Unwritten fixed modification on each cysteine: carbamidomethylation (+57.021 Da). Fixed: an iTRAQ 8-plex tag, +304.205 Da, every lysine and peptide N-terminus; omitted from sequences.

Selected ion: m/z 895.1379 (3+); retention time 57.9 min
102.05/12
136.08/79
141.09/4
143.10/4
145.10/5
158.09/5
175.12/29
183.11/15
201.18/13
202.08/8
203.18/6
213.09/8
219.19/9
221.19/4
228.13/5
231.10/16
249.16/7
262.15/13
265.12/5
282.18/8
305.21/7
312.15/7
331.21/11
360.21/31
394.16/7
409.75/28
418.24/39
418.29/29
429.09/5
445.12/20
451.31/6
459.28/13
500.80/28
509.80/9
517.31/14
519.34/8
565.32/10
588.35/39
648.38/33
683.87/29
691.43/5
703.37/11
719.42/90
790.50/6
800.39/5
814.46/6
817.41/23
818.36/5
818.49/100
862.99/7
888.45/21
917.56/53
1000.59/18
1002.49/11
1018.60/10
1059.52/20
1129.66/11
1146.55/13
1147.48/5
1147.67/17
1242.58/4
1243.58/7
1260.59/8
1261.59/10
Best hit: LTEAVVTEYLNSGNANDAVSGVR, 90%
Chemical formula: C107[13C]7H187N32[15N]O41 | Precursor error: +5.6 ppm | Measured neutral mass: 2682.392 Da
Ions assigned: 102.05 is imm E | 136.08 is imm Y | 158.09 is y_1-17 | 175.12 is y_1 | 202.08 is int. NS | 213.09 is int. TE-18 | 228.13 is int. LN | 231.10 is int. TE | 305.21 is cleaved tag | 331.21 is y_3 | 394.16 is int. TEY | 418.24 is y_4 | 418.29 is b_1 | 517.31 is y_5 | 519.34 is b_2 | 588.35 is y_6 | 648.38 is b_3 | 691.43 is a_4 | 703.37 is y_7 | 719.42 is b_4 | 790.50 is a_5 | 800.39 is y_8-17 | 817.41 is y_8 | 818.49 is b_5 | 888.45 is y_9 | 917.56 is b_6 | 1000.59 is b_7-18 | 1002.49 is y_10 | 1018.60 is b_7 | 1059.52 is y_11 | 1146.55 is y_12 | 1242.58 is y_13-18 | 1243.58 is y_13-17 | 1260.59 is y_13 | 1261.59 is y_13 M+1

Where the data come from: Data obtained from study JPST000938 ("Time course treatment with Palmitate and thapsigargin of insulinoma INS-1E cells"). Derived from Rattus rattus. Sample details: material: INS-1E insulinoma cells; strain: INS-1E. The protease here was trypsin. Fragment spectra were generated by HCD and measured on LTQ Orbitrap Velos.